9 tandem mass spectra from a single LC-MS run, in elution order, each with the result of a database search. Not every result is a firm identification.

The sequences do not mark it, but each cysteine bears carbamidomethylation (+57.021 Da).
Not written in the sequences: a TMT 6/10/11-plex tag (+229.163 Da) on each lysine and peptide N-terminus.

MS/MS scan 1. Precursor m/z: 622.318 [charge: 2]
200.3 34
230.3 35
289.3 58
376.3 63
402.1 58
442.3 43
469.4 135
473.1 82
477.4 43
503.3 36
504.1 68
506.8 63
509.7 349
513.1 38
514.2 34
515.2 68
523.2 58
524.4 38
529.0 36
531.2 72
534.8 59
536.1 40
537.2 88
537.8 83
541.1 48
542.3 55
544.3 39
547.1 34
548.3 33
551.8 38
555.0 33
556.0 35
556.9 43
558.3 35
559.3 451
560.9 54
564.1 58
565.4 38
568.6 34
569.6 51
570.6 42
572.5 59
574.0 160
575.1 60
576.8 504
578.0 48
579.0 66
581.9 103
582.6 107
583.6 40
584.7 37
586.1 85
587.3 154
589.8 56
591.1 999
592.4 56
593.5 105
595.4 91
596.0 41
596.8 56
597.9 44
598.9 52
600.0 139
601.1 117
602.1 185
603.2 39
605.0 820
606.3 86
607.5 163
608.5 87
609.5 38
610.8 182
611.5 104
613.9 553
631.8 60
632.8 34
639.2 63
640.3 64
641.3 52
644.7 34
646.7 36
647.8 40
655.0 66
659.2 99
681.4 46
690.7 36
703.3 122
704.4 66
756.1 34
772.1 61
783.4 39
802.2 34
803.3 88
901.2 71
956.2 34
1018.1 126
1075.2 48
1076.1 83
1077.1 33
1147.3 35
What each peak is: none
First choice: no reliable match
Measured neutral mass: 1242.621 Da

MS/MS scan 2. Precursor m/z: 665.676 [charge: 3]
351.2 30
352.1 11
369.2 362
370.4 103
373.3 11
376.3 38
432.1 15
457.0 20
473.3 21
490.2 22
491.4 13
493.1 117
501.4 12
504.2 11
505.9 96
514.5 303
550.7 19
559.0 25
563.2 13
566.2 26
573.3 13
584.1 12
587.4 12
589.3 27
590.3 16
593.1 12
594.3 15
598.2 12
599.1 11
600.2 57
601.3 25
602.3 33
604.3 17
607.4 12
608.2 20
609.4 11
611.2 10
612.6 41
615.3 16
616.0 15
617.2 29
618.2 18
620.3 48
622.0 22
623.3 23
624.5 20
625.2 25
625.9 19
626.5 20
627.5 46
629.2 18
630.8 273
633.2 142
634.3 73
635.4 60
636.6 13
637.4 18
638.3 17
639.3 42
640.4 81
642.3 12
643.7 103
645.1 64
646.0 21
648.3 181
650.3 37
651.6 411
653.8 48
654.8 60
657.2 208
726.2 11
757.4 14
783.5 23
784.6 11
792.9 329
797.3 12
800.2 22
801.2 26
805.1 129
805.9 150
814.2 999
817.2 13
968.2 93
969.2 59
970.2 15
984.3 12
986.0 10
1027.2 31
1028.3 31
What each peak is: none
First choice: unidentified
Measured neutral mass: 1994.006 Da

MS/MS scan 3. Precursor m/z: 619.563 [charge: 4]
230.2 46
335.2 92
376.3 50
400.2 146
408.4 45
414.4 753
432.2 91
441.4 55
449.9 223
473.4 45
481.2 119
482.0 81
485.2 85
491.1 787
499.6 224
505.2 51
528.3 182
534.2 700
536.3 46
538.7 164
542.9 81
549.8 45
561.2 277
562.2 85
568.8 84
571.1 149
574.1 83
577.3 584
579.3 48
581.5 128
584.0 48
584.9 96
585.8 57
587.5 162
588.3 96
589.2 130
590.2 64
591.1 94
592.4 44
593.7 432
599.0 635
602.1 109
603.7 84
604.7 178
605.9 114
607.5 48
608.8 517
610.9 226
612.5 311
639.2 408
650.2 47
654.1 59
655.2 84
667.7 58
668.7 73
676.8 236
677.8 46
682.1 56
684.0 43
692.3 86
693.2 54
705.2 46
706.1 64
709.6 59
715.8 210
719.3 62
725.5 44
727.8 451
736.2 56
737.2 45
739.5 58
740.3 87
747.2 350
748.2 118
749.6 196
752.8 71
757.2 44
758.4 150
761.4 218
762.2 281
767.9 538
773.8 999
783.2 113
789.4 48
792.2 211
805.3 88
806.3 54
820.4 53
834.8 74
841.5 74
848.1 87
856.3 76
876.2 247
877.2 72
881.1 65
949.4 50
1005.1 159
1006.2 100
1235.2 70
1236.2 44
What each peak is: y3+ +PQR 400.2 | y8++ 449.9 | y10++ +RV 577.3 | y11+++ +S 414.4 | y13+++ +TE 491.1 | y14+++ +E 534.2 | y19+++ 715.8 | b2+ +TT 432.2 | b3+ +E 561.2 | b5+ +GE 747.2 | b6+ +E 876.2 | b11++ 740.3 | b12++ +V 789.4 | b19+++ 767.9 | y17+++ or y5-H2O+ 639.2 | b3+ 13C 562.2 | b5+ 13C 748.2 | b6+ 13C 877.2
First choice: TTEGEEETESRVPGSTRPQR
Probability: 0.85
Measured neutral mass: 2474.223 Da
Order not fixed by the main ion series: G4-E5, T8-E9, P13-R17, P18-Q19

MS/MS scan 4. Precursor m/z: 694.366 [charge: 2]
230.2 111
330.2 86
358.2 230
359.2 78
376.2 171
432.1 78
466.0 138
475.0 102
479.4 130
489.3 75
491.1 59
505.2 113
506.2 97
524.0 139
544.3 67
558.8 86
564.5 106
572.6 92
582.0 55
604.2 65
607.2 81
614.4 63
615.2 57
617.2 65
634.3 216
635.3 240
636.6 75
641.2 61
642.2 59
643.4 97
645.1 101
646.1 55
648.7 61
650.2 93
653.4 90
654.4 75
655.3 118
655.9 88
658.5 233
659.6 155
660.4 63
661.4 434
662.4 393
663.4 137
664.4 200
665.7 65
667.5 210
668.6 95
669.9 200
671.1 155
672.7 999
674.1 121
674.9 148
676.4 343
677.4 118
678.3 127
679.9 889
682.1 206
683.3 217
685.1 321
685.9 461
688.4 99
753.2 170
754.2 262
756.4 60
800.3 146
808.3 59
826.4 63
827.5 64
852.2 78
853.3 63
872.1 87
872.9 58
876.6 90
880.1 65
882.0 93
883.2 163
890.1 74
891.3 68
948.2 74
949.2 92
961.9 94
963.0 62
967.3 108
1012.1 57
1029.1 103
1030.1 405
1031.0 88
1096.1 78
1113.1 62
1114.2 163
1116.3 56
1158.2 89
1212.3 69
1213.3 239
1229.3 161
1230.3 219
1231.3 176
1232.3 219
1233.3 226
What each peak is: none
First choice: no confident match
Measured neutral mass: 1386.717 Da

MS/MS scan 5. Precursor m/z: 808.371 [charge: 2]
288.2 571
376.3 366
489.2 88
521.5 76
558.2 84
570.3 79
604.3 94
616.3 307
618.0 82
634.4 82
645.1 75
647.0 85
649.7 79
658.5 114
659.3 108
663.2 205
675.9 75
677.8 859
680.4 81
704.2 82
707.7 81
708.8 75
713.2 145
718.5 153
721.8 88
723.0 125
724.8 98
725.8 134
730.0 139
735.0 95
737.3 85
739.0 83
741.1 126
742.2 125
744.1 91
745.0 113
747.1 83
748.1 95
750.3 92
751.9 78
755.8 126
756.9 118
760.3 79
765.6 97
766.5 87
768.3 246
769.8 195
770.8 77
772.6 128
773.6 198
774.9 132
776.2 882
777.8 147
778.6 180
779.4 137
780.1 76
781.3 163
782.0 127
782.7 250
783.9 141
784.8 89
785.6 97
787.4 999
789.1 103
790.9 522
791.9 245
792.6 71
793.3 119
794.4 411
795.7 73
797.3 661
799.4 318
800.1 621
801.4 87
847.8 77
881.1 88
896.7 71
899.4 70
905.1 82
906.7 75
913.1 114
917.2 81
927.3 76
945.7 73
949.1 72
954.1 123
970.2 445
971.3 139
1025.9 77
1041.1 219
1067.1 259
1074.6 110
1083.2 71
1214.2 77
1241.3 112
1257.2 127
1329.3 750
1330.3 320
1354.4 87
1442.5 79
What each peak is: none
First choice: no reliable match
Measured neutral mass: 1614.727 Da

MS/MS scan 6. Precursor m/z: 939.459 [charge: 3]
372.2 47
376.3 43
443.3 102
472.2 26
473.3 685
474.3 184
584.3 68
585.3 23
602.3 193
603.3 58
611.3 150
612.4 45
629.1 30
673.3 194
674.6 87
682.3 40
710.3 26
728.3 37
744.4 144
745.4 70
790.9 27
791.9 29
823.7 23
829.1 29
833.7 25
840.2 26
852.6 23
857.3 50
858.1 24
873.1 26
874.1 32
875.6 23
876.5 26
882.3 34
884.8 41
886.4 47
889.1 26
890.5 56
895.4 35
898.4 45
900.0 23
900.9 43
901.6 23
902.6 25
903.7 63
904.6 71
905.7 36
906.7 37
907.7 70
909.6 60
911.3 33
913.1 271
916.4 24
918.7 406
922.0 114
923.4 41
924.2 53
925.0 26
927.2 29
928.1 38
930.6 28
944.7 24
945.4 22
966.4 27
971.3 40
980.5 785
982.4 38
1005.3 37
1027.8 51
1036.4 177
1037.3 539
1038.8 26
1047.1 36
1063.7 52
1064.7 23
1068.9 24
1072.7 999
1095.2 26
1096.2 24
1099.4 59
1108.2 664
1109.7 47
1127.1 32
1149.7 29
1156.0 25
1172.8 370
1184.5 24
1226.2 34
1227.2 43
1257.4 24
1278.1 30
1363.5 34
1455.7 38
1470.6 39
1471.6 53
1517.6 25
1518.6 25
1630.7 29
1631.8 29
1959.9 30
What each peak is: none
First choice: no reliable match
Measured neutral mass: 2815.355 Da

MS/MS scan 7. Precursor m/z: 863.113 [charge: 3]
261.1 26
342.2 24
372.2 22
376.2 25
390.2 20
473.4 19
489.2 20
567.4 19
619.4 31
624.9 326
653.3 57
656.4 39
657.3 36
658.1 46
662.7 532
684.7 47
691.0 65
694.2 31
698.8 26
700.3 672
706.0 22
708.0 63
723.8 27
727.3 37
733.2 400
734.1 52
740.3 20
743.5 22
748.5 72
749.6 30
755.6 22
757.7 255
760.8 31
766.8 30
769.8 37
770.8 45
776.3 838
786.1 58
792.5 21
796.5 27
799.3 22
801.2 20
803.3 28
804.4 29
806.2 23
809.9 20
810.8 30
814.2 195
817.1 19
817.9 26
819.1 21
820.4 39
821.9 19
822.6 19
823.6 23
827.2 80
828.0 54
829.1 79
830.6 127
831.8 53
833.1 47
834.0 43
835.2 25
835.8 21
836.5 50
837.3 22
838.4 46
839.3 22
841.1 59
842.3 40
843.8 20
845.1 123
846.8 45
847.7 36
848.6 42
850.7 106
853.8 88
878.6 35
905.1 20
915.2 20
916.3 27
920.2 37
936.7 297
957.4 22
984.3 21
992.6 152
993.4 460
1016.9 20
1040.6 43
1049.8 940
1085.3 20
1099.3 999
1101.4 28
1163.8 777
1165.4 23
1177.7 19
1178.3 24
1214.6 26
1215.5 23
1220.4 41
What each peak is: none
First choice: no reliable match
Measured neutral mass: 2586.317 Da

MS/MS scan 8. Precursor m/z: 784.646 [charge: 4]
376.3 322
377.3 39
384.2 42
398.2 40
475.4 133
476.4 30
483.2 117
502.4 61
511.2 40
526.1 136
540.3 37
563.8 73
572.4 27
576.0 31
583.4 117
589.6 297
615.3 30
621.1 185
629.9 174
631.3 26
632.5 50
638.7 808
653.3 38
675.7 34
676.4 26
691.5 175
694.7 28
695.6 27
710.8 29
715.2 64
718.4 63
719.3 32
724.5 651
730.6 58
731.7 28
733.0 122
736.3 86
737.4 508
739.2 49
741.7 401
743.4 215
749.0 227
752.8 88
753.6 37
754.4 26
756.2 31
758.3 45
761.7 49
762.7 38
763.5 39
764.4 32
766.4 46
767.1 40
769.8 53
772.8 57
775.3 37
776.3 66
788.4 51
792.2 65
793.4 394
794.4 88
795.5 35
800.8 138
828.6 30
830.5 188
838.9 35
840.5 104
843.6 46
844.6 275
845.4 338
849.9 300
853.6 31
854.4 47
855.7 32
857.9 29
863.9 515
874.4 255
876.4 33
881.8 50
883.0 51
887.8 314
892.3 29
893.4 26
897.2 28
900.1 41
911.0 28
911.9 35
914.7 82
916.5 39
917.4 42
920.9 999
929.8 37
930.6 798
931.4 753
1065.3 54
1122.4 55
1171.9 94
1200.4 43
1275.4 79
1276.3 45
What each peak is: y1+ +K 376.3 | y2+ +V 475.4 | y4+ +GG 589.6 | y5+ +F 736.3 | y10++ 638.7 | b8++ 629.9 | b12++ 874.4 | b12+++ 583.4 | b16+++ 752.8 | b18+++ +GS 800.8 | b19+++ +F 849.9 | b21+++ +GG 887.8 | b22+++ +V 920.9 | y1+ 13C 377.3 | y2+ 13C 476.4
First choice: LMYEHNLQRTACNMTYGSFGGVK
Probability: 0.80
Measured neutral mass: 3134.555 Da

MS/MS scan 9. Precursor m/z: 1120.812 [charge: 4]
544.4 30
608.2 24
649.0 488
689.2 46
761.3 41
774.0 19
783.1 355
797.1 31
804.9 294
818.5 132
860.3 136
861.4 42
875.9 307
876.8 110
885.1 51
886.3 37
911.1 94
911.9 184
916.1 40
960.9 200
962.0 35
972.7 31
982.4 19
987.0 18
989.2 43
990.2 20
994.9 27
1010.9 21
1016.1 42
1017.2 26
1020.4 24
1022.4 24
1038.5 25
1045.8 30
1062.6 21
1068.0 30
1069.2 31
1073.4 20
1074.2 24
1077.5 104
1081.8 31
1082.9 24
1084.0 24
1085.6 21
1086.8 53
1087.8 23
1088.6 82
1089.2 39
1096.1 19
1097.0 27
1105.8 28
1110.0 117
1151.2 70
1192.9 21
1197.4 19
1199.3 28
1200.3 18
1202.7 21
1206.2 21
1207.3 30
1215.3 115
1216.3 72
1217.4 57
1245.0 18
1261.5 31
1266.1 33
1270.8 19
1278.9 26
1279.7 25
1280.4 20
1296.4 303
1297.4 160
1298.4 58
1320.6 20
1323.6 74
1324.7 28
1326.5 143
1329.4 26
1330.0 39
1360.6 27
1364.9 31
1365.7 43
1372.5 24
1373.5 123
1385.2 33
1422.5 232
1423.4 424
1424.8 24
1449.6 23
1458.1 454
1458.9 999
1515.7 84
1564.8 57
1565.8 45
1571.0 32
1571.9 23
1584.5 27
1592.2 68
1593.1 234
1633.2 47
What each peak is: none
First choice: unknown
Measured neutral mass: 4479.219 Da

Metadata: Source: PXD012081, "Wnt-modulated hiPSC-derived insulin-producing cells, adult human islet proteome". Source species: Homo sapiens. Sample conditions: run type: fraction series; material: hiPSC-derived pancreatic endocrine cells and adult pancreatic islets (mixed in TMT pool); extract: basic pH reversed-phase peptide fraction. The protease used was trypsin. The measurements used Orbitrap Fusion as the mass spectrometer and CID for fragmentation. Low-resolution MS/MS; allow 0.5 m/z on fragment masses.